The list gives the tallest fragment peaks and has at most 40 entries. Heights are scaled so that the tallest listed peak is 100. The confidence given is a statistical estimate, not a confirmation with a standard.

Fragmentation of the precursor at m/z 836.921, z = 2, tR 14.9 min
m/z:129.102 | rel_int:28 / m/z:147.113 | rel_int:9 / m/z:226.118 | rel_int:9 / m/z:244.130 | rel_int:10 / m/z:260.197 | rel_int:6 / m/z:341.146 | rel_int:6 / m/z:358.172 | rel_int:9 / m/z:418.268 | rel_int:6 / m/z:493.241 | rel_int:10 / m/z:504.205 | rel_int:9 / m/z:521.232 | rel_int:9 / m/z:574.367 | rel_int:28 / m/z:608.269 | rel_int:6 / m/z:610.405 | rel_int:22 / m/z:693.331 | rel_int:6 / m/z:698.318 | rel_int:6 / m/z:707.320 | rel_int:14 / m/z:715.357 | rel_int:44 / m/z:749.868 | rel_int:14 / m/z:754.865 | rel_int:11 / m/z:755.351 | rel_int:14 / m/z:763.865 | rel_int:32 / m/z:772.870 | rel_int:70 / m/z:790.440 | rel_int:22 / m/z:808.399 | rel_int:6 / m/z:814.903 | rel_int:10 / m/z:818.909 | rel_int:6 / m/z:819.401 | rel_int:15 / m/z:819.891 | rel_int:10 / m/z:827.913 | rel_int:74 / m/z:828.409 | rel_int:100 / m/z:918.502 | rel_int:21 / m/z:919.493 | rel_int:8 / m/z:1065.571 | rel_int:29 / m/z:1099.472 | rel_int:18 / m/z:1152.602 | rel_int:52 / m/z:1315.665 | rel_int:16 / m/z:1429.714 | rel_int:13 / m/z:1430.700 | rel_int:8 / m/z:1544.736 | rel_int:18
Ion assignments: 147.113 -> y1 +K; 260.197 -> y2 +L; 418.268 -> y4 +GT; 574.367 -> y5 +R; 790.440 -> y7 +TD; 918.502 -> y8 +Q; 1065.571 -> y9 +F; 1152.602 -> y10 +S; 1315.665 -> y11 +Y; 1429.714 -> y12 +N; 715.357 -> y12++; 1544.736 -> y13 +D; 772.870 -> y13++; 244.130 -> b2 +KD; 358.172 -> b3 +N; 521.232 -> b4 +Y; 608.269 -> b5 +S; 1099.472 -> b9; 707.320 -> b12++ +RGT; 763.865 -> b13++ +L; 129.102 -> y1-H2O; 226.118 -> b2-H2O; 341.146 -> b3-NH3; 504.205 -> b4-NH3; 698.318 -> b12-H2O++; 754.865 -> b13-H2O++; 755.351 -> b13-NH3++; 493.241 -> a4; 827.913 -> p-H2O++; 828.409 -> p-NH3++
Best match: KDNYSFQTDRGTLK
Confidence in the match: 99%
Theoretical neutral mass: 1671.8216 Da | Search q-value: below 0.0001 | From protein: Peptidase M16 domain protein (Amuc_0576, B2UPD6) | Location: 230-243 | Observed mass: 1671.827 Da

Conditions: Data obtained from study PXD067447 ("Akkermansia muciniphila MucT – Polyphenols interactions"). Organism(s): Akkermansia muciniphila ATCC BAA-835. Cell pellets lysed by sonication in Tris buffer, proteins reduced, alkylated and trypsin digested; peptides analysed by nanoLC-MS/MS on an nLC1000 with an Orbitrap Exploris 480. Experimental condition: strain: MucT (ATCC BAA-835); material: cells; medium: basal medium; treatment: vehicle control; time: 21 h. The protein sample was treated with trypsin for digestion. Instrument used: Orbitrap Exploris 480. Fragmentation used: HCD.